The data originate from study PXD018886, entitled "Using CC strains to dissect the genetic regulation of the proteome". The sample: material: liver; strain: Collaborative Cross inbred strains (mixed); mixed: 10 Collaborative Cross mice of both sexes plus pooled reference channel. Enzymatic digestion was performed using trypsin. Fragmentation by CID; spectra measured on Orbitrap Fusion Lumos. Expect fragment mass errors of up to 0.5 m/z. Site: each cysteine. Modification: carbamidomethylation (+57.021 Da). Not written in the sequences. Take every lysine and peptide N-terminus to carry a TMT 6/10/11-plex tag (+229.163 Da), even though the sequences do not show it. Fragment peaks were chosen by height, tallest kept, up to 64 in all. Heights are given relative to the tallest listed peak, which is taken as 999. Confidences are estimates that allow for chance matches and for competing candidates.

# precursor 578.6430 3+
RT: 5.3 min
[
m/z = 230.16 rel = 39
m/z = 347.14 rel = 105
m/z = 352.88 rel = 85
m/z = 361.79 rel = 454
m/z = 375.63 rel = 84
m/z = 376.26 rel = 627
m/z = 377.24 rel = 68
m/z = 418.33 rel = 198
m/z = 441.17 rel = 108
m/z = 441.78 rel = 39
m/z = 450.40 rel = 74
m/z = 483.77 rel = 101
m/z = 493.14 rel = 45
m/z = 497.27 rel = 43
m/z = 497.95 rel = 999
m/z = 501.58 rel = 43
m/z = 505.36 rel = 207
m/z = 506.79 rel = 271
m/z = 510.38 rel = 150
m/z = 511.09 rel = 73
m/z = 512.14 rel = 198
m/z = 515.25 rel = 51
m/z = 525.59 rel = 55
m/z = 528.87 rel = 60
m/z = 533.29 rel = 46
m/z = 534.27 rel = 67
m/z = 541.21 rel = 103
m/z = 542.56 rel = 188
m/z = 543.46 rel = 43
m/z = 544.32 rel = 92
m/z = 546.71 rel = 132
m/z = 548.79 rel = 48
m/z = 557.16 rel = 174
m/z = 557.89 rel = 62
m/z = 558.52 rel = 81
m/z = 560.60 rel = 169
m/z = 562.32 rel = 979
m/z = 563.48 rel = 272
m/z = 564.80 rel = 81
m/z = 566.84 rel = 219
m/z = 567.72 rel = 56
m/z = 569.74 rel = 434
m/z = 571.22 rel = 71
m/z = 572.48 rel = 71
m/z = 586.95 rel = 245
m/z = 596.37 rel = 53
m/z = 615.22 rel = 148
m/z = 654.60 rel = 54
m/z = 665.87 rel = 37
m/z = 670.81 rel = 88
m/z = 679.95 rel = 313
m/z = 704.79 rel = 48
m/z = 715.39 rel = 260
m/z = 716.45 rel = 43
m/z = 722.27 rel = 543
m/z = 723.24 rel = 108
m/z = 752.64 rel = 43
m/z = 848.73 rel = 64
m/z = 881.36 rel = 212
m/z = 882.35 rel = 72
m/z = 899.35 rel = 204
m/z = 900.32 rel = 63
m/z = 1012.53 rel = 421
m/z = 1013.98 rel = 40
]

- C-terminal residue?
  Lysine, i.e. K.

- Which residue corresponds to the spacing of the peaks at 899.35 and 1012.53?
  A residue mass of 113.08, that of leucine or isoleucine (L/I), matches the observed gap of 113.18.

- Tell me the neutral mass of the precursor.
  1732.907 Da, from (m/z − 1.00728) × 3.

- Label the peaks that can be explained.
  361.79 y4++; 376.26 y1; 377.24 y1 isotope; 418.33 y5++; 441.17 b6-H2O++; 450.40 b6++; 497.95 b7-H2O++; 505.36 y2; 506.79 b7++; 510.38 y7++; 544.32 y3-H2O; 562.32 y3; 563.48 y3 isotope; 586.95 b8++; 615.22 b9++; 670.81 b10-H2O++; 679.95 b10++; 715.39 b4; 716.45 b4 isotope; 722.27 y4; 723.24 y4 isotope; 899.35 b6; 900.32 b6 isotope; 1012.53 b7

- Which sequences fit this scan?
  {"IQEDPSLCGEK": "99%"}

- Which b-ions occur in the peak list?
  b4, b6, b7, b8, b9 and b10.

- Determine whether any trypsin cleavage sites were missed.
  No missed cleavages.